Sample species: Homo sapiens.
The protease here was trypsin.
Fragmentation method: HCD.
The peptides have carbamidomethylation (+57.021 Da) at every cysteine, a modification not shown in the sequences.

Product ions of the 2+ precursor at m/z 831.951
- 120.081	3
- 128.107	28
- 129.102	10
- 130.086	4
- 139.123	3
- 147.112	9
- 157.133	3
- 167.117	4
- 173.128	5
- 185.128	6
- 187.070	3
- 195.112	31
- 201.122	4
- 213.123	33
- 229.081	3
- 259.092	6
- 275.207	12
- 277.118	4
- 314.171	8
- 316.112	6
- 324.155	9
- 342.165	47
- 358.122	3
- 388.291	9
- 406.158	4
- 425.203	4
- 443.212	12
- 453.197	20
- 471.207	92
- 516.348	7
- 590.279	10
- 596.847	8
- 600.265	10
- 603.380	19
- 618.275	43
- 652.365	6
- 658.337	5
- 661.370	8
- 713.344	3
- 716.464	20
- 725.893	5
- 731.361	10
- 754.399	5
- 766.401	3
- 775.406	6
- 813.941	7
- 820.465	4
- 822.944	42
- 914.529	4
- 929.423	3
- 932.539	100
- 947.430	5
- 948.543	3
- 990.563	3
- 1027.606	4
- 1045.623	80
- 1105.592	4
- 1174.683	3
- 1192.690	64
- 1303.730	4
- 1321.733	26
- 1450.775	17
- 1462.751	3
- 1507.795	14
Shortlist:
- (+42.01)-IGEEFLTDLSQLKK, 99%
Modifications: acetylation on the N-terminus
Formula: C75H123N17O25
Matched intensity: 94%
Bonds covered: 12 of 13
Matched peaks:
- 120.081	3 = Imm-F
- 128.107	28 = a1
- 129.102	10 = y1-H2O
- 130.086	4 = y1-NH3
- 139.123	3 = n/a
- 147.112	9 = y1
- 157.133	3 = n/a
- 167.117	4 = n/a
- 173.128	5 = int. LS-CO
- 185.128	6 = a2
- 187.070	3 = int. GE
- 195.112	31 = b2-H2O
- 201.122	4 = int. LS
- 213.123	33 = b2
- 229.081	3 = n/a
- 259.092	6 = int. EE
- 275.207	12 = y2
- 277.118	4 = int. EF
- 314.171	8 = a3
- 316.112	6 = int. GEE
- 324.155	9 = b3-H2O
- 342.165	47 = b3
- 358.122	3 = n/a
- 388.291	9 = y3
- 406.158	4 = int. EEF
- 425.203	4 = n/a
- 443.212	12 = a4
- 453.197	20 = b4-H2O
- 471.207	92 = b4
- 516.348	7 = y4
- 590.279	10 = a5
- 596.847	8 = y10^2
- 600.265	10 = b5-H2O
- 603.380	19 = y5
- 618.275	43 = b5
- 652.365	6 = y11-H2O^2
- 658.337	5 = n/a
- 661.370	8 = y11^2
- 713.344	3 = b6-H2O
- 716.464	20 = y6
- 725.893	5 = y12^2
- 731.361	10 = b6
- 754.399	5 = y13^2
- 766.401	3 = n/a
- 775.406	6 = n/a
- 813.941	7 = n/a
- 820.465	4 = n/a
- 822.944	42 = prec-H2O^2
- 914.529	4 = y8-H2O
- 929.423	3 = b8-H2O
- 932.539	100 = y8
- 947.430	5 = b8
- 948.543	3 = n/a
- 990.563	3 = n/a
- 1027.606	4 = y9-H2O
- 1045.623	80 = y9
- 1105.592	4 = n/a
- 1174.683	3 = y10-H2O
- 1192.690	64 = y10
- 1303.730	4 = y11-H2O
- 1321.733	26 = y11
- 1450.775	17 = y12
- 1462.751	3 = n/a
- 1507.795	14 = y13